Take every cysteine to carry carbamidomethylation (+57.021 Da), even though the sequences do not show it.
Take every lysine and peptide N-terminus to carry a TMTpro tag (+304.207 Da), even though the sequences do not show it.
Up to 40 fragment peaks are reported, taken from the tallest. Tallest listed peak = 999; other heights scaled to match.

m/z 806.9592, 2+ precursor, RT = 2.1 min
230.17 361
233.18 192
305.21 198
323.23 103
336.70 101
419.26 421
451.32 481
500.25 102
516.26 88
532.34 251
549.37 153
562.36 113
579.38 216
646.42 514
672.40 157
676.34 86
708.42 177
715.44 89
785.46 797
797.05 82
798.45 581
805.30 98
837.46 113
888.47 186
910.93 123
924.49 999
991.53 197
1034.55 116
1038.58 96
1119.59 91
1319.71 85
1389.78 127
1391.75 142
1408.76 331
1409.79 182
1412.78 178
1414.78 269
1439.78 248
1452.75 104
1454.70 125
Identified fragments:
y1 +K: 451.32
y2 +Q: 579.38
y3 +E: 708.42
y4 +E: 837.46
y5 +S: 924.49
b1 +N: 419.26
b2 +L: 532.34
b6: 1034.55
b3-NH3: 672.40
b5-NH3: 888.47
precursor-NH3(2+): 798.45
intact tag: 305.21
Top hit: NLR[Deamidated]SEEQK 85%; something else 15%
Modifications: citrullination on R3
Chemical formula: C56[13C]14H119N15[15N]4O23
Precursor error: -2.4 ppm
Explained intensity: 43%
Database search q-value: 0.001
Protein match: Protein LYRIC (MTDH, Q86UE4)
Measured neutral mass: 1611.904 Da

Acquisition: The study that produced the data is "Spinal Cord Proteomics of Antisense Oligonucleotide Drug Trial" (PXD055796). Sampled organism(s): Homo sapiens. Conditions of this sample: run type: fraction series; material: spinal cord tissue; extract: high-pH reversed-phase peptide fraction; fraction: 62. Protein cleavage by trypsin. Fragment spectra were generated by HCD and measured on Orbitrap Astral.